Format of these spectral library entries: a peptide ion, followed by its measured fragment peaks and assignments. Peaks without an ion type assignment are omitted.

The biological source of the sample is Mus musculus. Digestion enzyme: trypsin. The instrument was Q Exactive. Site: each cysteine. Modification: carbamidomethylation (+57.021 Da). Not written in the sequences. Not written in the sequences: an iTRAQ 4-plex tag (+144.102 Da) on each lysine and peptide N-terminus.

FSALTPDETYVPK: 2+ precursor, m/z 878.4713
peak 136.076 9 = immonium Y
peak 145.108 13 = cleaved tag
peak 213.087 9 = internal PD
peak 264.182 4 = a1
peak 291.215 22 = y1
peak 292.178 9 = b1
peak 314.134 3 = internal TPD
peak 342.129 13 = internal PDE
peak 361.199 2 = b2-H2O
peak 370.256 3 = y2-H2O
peak 379.210 12 = b2
peak 388.267 100 = y2
peak 422.252 13 = a3
peak 432.236 10 = b3-H2O
peak 443.177 10 = internal TPDE
peak 450.247 53 = b3
peak 487.336 6 = y3
peak 535.336 10 = a4
peak 563.331 24 = b4
peak 606.241 5 = internal PDETY
peak 646.369 16 = b5-H2O
peak 664.379 11 = b5
peak 876.460 2 = b7
Certainty: 0.99

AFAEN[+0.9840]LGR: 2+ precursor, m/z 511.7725
peak 145.108 32 = cleaved tag
peak 158.092 10 = y1-NH3
peak 175.119 30 = y1
peak 188.150 13 = a1
peak 215.114 9 = y2-NH3
peak 216.145 18 = b1
peak 232.140 6 = y2
peak 328.198 4 = y3-NH3
peak 345.224 100 = y3
peak 363.215 9 = b2
peak 434.252 12 = b3
peak 443.224 4 = y4-NH3
peak 460.251 17 = y4
peak 563.294 11 = b4
peak 660.332 11 = y6
peak 678.322 19 = b5
peak 807.398 17 = y7
Certainty: 0.99

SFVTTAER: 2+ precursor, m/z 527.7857
peak 145.108 49 = cleaved tag
peak 158.092 17 = y1-NH3
peak 175.119 100 = y1
peak 204.146 13 = a1
peak 232.141 30 = b1
peak 287.134 10 = y2-NH3
peak 358.172 10 = y3-NH3
peak 379.210 27 = b2
peak 450.283 12 = a3
peak 476.246 13 = y4
peak 478.279 21 = b3
peak 561.315 12 = b4-H2O
peak 577.294 42 = y5
peak 676.363 31 = y6
peak 823.431 55 = y7
Certainty: 0.99